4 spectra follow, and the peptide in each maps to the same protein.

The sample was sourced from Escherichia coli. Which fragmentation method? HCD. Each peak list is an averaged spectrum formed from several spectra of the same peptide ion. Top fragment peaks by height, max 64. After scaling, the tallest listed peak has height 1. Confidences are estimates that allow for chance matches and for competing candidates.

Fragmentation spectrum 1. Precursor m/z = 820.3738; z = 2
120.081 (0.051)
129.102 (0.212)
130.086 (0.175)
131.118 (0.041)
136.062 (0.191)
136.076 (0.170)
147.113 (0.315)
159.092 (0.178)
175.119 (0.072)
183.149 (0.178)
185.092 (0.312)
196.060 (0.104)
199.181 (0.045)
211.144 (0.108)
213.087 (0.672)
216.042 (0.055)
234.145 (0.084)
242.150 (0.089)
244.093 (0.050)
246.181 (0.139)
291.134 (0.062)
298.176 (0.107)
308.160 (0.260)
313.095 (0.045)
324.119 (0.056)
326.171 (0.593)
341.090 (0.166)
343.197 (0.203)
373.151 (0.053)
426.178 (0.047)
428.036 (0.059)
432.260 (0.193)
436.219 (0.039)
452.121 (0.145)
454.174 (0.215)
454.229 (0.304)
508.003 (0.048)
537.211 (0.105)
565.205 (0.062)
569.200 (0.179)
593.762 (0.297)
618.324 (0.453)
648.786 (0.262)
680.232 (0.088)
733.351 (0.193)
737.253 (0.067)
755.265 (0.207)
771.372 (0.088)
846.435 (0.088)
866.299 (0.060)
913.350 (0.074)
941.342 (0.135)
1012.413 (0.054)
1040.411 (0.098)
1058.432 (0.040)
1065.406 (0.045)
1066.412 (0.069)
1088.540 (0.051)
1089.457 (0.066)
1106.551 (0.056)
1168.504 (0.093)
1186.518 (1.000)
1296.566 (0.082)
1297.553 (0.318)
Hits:
  DPIQPY(+79.97)IDGEWVK (confidence 99%)
Fragment assignments:
129.102,y1-H2O
130.086,y1-NH3
136.076,imm(Y)
147.113,y1
159.092,imm(W)
183.149,int. PI-CO
185.092,a2
211.144,int. PI
213.087,b2
216.042,imm(Y(ph))
242.150,int. IQ
246.181,y2
298.176,a3
308.160,b3-H2O
313.095,int. PY(+79.97)-CO
326.171,b3
341.090,int. PY(+79.97)
373.151,int. GEW
432.260,y3
436.219,b4-H2O
454.174,int. PY(+79.97)I
454.229,b4
569.200,int. PY(+79.97)ID
593.762,y9++
618.324,y5
648.786,y10-H2O++
733.351,y6
755.265,int. PY(+79.97)IDGE
846.435,y7
1089.457,y8
1168.504,y9-H2O
1186.518,y9
1296.566,y10-H2O
1297.553,y10-NH3

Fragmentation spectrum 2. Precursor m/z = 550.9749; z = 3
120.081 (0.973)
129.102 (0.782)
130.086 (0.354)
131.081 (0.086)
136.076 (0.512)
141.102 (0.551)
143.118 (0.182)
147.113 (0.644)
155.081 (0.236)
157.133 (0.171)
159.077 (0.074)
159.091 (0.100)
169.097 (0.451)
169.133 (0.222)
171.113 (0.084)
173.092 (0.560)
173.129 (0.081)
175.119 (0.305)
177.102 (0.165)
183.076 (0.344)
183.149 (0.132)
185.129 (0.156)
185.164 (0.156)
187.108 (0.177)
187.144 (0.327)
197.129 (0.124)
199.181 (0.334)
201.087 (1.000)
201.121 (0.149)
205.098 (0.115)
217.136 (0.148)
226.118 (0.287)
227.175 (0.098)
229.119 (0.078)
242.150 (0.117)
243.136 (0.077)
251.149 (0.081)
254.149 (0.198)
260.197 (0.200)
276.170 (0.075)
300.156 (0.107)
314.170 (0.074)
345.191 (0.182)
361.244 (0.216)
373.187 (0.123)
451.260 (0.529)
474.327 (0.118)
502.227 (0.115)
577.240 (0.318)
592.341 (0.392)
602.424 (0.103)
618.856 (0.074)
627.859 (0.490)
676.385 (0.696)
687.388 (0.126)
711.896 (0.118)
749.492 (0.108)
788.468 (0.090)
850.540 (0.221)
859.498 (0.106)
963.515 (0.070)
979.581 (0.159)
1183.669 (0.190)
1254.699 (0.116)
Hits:
  EAVPAGFETFKLTLK (confidence 99%)
Fragment assignments:
120.081,imm(F)
129.102,y1-H2O
130.086,y1-NH3
141.102,int. PA-CO
143.118,int. AV-CO
147.113,y1
169.097,int. PA
169.133,int. VP-CO
171.113,int. AV
173.092,a2
177.102,int. GF-CO
183.076,b2-H2O
197.129,int. VP
201.087,b2
205.098,int. GF
226.118,int. PAG
260.197,y2
276.170,int. FK
300.156,b3
361.244,y3
373.187,int. PAGF
451.260,y12+++
474.327,y4
502.227,int. PAGFE
592.341,y10++
602.424,y5
618.856,y11-H2O++
627.859,y11++
676.385,y12++
749.492,y6
850.540,y7
979.581,y8
1183.669,y10
1254.699,y11

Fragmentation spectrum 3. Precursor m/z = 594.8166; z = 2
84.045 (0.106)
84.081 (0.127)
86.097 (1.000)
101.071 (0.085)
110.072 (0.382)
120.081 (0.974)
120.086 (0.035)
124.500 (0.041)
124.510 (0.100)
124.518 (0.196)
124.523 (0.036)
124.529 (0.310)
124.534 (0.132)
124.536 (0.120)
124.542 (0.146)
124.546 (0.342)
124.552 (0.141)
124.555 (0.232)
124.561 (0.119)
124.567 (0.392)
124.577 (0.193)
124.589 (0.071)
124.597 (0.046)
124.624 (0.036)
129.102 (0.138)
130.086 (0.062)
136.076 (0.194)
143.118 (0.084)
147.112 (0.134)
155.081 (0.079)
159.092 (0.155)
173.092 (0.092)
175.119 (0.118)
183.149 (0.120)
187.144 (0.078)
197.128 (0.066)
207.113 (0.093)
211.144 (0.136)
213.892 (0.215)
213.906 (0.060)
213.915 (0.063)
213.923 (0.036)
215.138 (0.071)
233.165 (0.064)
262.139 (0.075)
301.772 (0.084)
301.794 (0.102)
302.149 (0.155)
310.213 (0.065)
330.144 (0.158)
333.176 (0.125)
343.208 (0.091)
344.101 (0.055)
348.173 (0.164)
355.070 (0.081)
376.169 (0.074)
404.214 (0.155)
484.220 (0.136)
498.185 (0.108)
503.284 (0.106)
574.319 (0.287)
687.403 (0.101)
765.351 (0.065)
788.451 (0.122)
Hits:
  E(-18.01)AFATIAVAADK (confidence 99%)
Fragment assignments:
84.045,a1
84.081,imm(K-NH3)
86.097,imm(L/I)
120.081,imm(F)
129.102,y1-H2O
130.086,y1-NH3
147.112,y1
155.081,a2
262.139,y2
302.149,a3
330.144,b3
333.176,y3
404.214,y4
484.220,b5-H2O
503.284,y5
574.319,y6
687.403,y7
788.451,y8

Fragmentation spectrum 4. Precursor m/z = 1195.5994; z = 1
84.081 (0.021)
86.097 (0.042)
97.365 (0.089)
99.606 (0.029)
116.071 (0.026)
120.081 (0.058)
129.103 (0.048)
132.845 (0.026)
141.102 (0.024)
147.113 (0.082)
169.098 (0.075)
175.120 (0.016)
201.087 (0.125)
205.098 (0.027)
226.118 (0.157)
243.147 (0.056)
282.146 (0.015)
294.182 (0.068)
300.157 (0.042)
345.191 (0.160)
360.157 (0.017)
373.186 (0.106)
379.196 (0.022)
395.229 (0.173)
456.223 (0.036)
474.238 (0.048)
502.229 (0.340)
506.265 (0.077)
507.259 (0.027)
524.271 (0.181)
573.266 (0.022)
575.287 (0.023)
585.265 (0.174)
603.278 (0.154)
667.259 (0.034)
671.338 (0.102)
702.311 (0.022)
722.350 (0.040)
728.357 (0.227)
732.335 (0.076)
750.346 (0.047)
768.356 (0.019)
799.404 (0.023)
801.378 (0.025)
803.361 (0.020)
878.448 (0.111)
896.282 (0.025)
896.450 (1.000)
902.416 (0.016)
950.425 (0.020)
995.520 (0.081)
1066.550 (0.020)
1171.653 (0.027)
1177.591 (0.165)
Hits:
  EAVPAGFETFK (confidence 99%)
Fragment assignments:
84.081,imm(K-NH3)
120.081,imm(F)
129.103,y1-H2O
141.102,int. PA-CO
147.113,y1
169.098,int. PA
201.087,b2
205.098,int. GF
226.118,int. PAG
294.182,y2
300.157,b3
373.186,int. PAGF
395.229,y3
502.229,int. PAGFE
506.265,y4-H2O
507.259,b6-H2O
524.271,y4
603.278,int. PAGFET
671.338,y5
728.357,y6
799.404,y7
801.378,b8
878.448,y8-H2O
896.450,y8
902.416,b9
995.520,y9
1066.550,y10
1177.591,prec-H2O

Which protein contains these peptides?
Cytosol non-specific dipeptidase (pepD, P15288).

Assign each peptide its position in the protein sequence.
DPIQPYIDGEWVK (94-106), EAVPAGFETFK (195-205), EAVPAGFETFKLTLK (195-209), EAFATIAVAADK (261-272).

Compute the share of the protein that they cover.
Residue count: 40 covered of 485 total (8%).